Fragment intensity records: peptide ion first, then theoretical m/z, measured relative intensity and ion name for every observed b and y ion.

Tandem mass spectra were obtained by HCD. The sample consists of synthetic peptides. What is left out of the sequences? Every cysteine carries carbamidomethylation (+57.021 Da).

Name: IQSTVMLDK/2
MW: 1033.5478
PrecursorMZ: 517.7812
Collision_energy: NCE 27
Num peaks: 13
147.1128 21 y(1)
242.1499 29 b(2)
262.1397 4 y(2)
329.1819 2 b(3)
375.2238 5 y(3)
461.2391 6 y(8) 2+
506.2643 6 y(4)
605.3327 5 y(5)
660.3385 3 b(6)
706.3804 10 y(6)
773.4226 3 b(7)
793.4124 100 y(7)
921.4710 18 y(8)

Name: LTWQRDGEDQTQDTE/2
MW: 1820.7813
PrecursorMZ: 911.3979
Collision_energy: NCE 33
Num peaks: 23
148.0604 39 y(1)
215.1390 29 b(2)
249.1081 57 y(2)
364.1351 8 y(3)
492.1936 13 y(4)
529.2769 3 b(4)
551.2516 7 b(9) 2+
593.2413 8 y(5)
615.2809 8 b(10) 2+
665.8047 9 b(11) 2+
685.3780 24 b(5)
721.2999 3 y(6)
800.4050 26 b(6)
857.4265 10 b(7)
986.4690 43 b(8)
1101.4960 100 b(9)
1229.5546 58 b(10)
1293.5189 12 y(11)
1330.6022 34 b(11)
1421.5775 7 y(12)
1458.6608 20 b(12)
1573.6877 20 b(13)
1607.6569 7 y(13)

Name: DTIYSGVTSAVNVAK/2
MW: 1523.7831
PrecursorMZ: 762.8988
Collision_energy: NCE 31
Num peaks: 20
147.1128 18 y(1)
217.0819 57 b(2)
218.1499 32 y(2)
317.2183 12 y(3)
330.1660 52 b(3)
431.2613 61 y(4)
493.2293 11 b(4)
530.3297 32 y(5)
580.2613 5 b(5)
598.3195 3 y(12) 2+
601.3668 31 y(6)
637.2828 9 b(6)
688.3988 47 y(7)
736.3512 6 b(7)
789.4465 87 y(8)
888.5149 21 y(9)
945.5364 82 y(10)
1032.5684 100 y(11)
1195.6317 77 y(12)
1308.7158 4 y(13)

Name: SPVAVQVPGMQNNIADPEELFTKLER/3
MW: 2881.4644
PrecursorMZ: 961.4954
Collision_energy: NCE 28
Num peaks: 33
175.1190 15 y(1)
304.1616 8 y(2)
417.2456 12 y(3)
453.7740 3 y(7) 2+
518.2953 4 y(8) 2+
545.3406 7 y(4)
631.3430 93 y(10) 2+
646.3882 12 y(5)
688.8564 17 y(11) 2+
724.3750 11 y(12) 2+
780.9171 4 y(13) 2+
793.4567 13 y(6)
837.9385 3 y(14) 2+
894.9600 3 y(15) 2+
906.5407 11 y(7)
958.9893 4 y(16) 2+
966.5077 6 b(10)
1035.5834 9 y(8)
1094.5663 3 b(11)
1101.5466 18 y(19) 2+
1151.0808 4 y(20) 2+
1164.6259 3 y(9)
1215.1101 26 y(21) 2+
1261.6787 100 y(10)
1264.6443 4 y(22) 2+
1300.1628 3 y(23) 2+
1322.6521 4 b(13)
1376.7056 24 y(11)
1435.7362 3 b(14)
1447.7427 39 y(12)
1560.8268 4 y(13)
1621.8003 6 b(16)
1674.8698 2 y(14)

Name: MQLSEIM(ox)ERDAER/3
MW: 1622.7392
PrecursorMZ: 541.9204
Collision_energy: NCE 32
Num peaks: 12
175.1190 14 y(1)
260.1064 43 b(2)
323.6670 2 y(5) 2+
373.1904 4 b(3)
375.1987 14 y(3)
461.7060 5 y(7) 2+
490.2256 2 y(4)
518.2480 11 y(8) 2+
582.7693 7 y(9) 2+
626.2853 63 y(10) 2+
682.8274 100 y(11) 2+
746.8566 22 y(12) 2+